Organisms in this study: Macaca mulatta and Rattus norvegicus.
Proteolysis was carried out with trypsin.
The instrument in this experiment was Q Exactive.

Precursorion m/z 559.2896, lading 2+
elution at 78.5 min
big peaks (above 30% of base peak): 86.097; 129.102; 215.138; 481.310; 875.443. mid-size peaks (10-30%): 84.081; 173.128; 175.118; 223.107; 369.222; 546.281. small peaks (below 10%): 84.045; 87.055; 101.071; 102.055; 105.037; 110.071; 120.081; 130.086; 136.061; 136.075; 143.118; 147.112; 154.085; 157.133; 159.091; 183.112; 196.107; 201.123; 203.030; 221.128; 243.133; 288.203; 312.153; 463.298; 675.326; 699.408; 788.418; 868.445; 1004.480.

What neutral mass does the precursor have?
1116.565 Da, where the mass equals 2 times (m/z − 1.00728).

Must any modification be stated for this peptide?
No.

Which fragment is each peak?
175.12 y(1) +R, 288.20 y(2) +I, 546.28 y(4) +EE, 675.33 y(5) +E, 788.42 y(6) +L, 875.44 y(7) +S, 1004.48 y(8) +E, 243.13 b(2) +IE, 312.15 b(3)-H2O, 215.14 a(2), 173.13 int(SL-CO), 183.11 int(SL-H2O), 201.12 int(SL), 84.05 imm(E-H2O), 86.10 imm(L/I), 102.06 imm(E)

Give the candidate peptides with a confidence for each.
IESLEEEIR (99%)

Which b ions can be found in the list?
b2.

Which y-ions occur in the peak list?
y1, y2, y4, y5, y6, y7 and y8.